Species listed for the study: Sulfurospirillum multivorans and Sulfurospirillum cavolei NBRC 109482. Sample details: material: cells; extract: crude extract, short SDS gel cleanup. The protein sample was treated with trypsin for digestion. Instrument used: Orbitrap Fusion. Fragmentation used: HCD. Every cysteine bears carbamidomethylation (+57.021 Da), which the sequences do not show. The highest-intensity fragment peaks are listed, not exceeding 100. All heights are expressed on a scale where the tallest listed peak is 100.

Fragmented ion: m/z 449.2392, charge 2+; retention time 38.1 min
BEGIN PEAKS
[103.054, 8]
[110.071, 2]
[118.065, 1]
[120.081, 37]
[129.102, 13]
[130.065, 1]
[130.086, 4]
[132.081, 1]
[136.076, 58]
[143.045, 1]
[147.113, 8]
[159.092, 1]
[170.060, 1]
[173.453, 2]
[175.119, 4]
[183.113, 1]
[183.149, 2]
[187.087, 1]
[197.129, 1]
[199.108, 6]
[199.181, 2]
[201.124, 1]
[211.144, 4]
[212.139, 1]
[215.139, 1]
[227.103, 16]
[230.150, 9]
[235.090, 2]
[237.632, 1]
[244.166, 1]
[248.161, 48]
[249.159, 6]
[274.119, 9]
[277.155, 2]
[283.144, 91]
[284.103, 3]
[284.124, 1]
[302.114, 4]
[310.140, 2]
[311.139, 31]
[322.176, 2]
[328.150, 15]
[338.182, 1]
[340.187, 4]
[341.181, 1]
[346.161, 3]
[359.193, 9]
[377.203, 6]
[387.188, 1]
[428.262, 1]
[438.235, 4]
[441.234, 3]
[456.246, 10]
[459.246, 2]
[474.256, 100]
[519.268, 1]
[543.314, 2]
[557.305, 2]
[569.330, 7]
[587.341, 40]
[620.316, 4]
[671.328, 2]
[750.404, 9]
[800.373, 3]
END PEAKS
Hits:
  FYIPETK [99%]
Molecular formula: C44H64N8O12
Precursor mass error: -0.6 ppm
Backbone bonds with an ion: 6 of 6
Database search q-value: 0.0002
Protein: ABC transporter membrane fusion protein, PltH-like (SMUL_1320, A0AA86AN96)
Taxon: Sulfurospirillum multivorans
Residues the ladder does not order: none
Peak labels: 120.081 F immonium, 129.102 y1-H2O, 130.086 y1-NH3, 136.076 Y immonium, 147.113 y1, 183.149 int. IP-CO, 199.108 int. PE-CO, 211.144 int. IP, 227.103 int. PE, 230.150 y2-H2O, 237.632 y4++, 248.161 y2, 249.159 int. YI-CO, 277.155 int. YI, 283.144 a2, 310.140 int. PET-H2O, 311.139 b2, 322.176 int. IPE-H2O, 328.150 int. PET, 340.187 int. IPE, 359.193 y3-H2O, 377.203 y3, 441.234 int. IPET, 456.246 y4-H2O, 474.256 y4, 569.330 y5-H2O, 587.341 y5, 750.404 y6